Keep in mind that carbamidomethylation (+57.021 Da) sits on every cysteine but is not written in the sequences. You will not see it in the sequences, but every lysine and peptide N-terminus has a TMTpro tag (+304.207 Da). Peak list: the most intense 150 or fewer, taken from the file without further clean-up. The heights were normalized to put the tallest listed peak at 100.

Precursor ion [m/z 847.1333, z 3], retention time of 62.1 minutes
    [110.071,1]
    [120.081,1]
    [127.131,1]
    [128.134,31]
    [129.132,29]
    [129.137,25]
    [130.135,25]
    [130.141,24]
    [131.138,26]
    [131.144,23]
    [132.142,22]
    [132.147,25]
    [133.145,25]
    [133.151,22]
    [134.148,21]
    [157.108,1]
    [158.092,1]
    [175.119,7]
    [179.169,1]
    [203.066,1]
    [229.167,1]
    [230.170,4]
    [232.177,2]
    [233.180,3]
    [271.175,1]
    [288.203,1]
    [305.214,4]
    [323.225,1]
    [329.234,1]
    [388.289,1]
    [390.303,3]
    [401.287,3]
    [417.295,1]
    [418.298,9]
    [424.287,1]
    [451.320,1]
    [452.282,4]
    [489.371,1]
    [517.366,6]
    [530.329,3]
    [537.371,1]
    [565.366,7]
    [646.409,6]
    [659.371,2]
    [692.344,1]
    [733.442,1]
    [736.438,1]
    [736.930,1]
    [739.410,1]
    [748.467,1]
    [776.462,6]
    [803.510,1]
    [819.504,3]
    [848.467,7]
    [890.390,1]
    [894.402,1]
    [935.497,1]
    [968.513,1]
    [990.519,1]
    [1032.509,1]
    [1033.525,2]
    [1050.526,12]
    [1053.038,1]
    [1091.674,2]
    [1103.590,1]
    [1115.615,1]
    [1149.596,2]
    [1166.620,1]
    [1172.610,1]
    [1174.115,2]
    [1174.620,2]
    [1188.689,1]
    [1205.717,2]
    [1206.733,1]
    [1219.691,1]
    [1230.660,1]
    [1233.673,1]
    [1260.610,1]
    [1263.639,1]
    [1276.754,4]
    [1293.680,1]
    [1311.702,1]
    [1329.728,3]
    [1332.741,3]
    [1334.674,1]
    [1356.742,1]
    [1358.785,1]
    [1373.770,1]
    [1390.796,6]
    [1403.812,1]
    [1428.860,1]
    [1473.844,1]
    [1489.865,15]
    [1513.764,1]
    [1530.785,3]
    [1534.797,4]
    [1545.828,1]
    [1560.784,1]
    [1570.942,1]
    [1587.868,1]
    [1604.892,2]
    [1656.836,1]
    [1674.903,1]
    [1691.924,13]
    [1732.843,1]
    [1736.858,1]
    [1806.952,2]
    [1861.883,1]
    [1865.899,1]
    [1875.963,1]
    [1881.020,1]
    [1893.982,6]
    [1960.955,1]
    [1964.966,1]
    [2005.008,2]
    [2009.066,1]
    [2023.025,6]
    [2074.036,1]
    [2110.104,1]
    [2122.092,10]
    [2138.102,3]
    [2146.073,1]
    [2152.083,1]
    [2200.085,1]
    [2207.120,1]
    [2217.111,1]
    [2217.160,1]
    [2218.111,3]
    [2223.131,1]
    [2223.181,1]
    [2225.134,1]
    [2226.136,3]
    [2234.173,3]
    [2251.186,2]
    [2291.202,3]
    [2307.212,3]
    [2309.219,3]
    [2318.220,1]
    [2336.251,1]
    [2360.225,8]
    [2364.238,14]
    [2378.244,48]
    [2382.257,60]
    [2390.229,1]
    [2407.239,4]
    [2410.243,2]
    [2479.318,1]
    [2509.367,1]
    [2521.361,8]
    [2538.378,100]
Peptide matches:
1. LVESDSDVNANKEELLR [99%]
Molecular formula: C96[13C]14H185N25[15N]4O38 | Monoisotopic mass: 2538.3786 Da | Matched intensity: 55% | Backbone bonds with an ion: 16 of 16 | Observed mass: 2538.378 Da
Identified fragments:
175.119  y1+
288.203  y2+
401.287  y3+
530.329  y4+
659.371  y5+
1091.674  y6+
1205.717  y7+
1276.754  y8+
1390.796  y9+
1489.865  y10+
1604.892  y11+
1691.924  y12+
1806.952  y13+
1893.982  y14+
2023.025  y15+
2122.092  y16+
418.298  b1+
517.366  b2+
646.409  b3+
733.442  b4+
935.497  b6+
1050.526  b7+
1149.596  b8+
1263.639  b9+
1334.674  b10+
1881.020  b12+
157.108  y1-H2O+
158.092  y1-NH3+
271.175  y2-NH3+
1188.689  y7-NH3+
1373.770  y9-NH3+
736.438  y10-H2O++
1587.868  y11-NH3+
1674.903  y12-NH3+
1875.963  y14-H2O+
2005.008  y15-H2O+
1053.038  y16-NH3++
1032.509  b7-H2O+
2234.173  b15-H2O+
390.303  a1+
489.371  a2+
305.214  tag ion
127.131  tag reporter
128.134  tag reporter
129.132  tag reporter
129.137  tag reporter
130.135  tag reporter
130.141  tag reporter
131.138  tag reporter
131.144  tag reporter
132.142  tag reporter
132.147  tag reporter
133.145  tag reporter
133.151  tag reporter
134.148  tag reporter

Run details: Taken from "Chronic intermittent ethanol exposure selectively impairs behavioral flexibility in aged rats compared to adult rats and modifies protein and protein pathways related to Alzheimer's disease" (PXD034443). The sample originates from Rattus norvegicus. Sample details: material: hippocampus; time: aged (70 weeks old at start); tmt mix: ethanol gavage and water gavage rats; fraction: 19. The digesting enzyme was trypsin. The spectra were recorded on Q Exactive HF.